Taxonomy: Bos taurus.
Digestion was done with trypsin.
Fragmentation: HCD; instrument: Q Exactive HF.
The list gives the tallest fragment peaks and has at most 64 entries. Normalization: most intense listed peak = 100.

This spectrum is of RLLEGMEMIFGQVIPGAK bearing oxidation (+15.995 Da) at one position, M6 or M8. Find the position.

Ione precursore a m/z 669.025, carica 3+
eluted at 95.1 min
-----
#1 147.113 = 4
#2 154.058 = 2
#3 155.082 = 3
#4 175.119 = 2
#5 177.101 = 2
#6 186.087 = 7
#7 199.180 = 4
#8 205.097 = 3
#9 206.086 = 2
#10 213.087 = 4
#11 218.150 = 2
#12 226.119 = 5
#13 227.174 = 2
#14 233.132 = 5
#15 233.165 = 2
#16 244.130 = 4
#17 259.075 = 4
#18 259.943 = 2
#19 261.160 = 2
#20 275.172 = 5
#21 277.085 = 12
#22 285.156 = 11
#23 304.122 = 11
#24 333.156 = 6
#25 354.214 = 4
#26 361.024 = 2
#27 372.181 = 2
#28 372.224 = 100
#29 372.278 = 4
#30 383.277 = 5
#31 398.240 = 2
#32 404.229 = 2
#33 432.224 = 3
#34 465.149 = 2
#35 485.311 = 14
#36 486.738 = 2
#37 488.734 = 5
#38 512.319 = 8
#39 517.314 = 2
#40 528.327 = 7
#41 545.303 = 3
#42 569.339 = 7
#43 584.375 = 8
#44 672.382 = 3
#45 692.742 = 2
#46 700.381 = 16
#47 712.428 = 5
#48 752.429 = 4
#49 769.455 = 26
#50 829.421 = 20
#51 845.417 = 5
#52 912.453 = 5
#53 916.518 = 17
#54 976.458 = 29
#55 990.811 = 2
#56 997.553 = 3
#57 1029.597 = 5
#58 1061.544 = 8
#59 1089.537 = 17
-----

It is on M8, making the peptide RLLEGMEM[Oxidation]IFGQVIPGAK. It is M8, and not M6, that fits b6 at 700.381 and b7 at 829.421.

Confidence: 95%
Other candidates: RLLEGM[Oxidation]EMIFGQVIPGAK 5%
Ions assigned, taking the likeliest candidate: y4 at 372.224, b8 at 976.458, y8 at 769.455, b7 at 829.421, y9 at 916.518, b9 at 1089.537, b6 at 700.381, y5 at 485.311, int(EM[Oxidation]) at 277.085, int(GQV) at 285.156, y6 at 584.375, b4 at 512.319, a9 at 1061.544, b5 at 569.339, int(GQ) at 186.087, int(FGQ) at 333.156, y7 at 712.428, y3 at 275.172, int(PGA) at 226.119, y10 at 1029.597, b8++ at 488.734, b8-CH4SO at 912.453, b3 at 383.277, y8-NH3 at 752.429, y4-H2O at 354.214, y1 at 147.113, int(EM[Oxidation]-H2O) at 259.075, int(LL-CO) at 199.180, int(FG) at 205.097, a6 at 672.382, int(FGQV) at 432.224, int(PG) at 155.082, int(IF-CO) at 233.165, y2 at 218.150, int(GQVI) at 398.240, int(IF) at 261.160, int(GMEM[Oxidation]) at 465.149, int(LL) at 227.174, int(FG-CO) at 177.101